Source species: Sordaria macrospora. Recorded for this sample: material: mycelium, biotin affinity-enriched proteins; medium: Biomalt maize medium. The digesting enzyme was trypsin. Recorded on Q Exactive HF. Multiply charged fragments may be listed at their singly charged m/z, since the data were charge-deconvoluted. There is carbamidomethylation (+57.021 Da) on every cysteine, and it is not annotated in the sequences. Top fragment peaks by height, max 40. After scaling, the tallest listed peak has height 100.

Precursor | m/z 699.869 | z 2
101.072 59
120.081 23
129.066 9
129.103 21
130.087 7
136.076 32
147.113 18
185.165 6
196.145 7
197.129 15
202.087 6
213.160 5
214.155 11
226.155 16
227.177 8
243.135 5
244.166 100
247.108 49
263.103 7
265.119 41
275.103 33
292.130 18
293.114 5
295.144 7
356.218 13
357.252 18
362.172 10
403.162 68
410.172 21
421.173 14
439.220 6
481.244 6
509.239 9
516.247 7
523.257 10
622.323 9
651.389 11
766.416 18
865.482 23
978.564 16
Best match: EYQIVDFFLPK, probability 99%
Elemental formula: C69H99N13O18
Share of listed intensity explained: 81%
Bonds covered: 8 of 10
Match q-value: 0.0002
Neutral mass: 1397.723 Da
Peak assignments:
101.072 59 imm. Q
120.081 23 imm. F
129.066 9 ?
129.103 21 y1-H2O
130.087 7 y1-NH3
136.076 32 imm. Y
147.113 18 y1
185.165 6 internal IV-CO
196.145 7 ?
197.129 15 ?
202.087 6 ?
213.160 5 internal IV
214.155 11 ?
226.155 16 y2-H2O
227.177 8 ?
243.135 5 ?
244.166 100 y2
247.108 49 ?
263.103 7 internal DF
265.119 41 a2
275.103 33 b2-H2O
292.130 18 internal YQ
293.114 5 b2
295.144 7 internal FF
356.218 13 ?
357.252 18 y3
362.172 10 internal VDF
403.162 68 b3-H2O
410.172 21 internal DFF
421.173 14 b3
439.220 6 ?
481.244 6 ?
509.239 9 internal VDFF
516.247 7 b4-H2O
523.257 10 internal DFFL
622.323 9 ?
651.389 11 y5
766.416 18 y6
865.482 23 y7
978.564 16 y8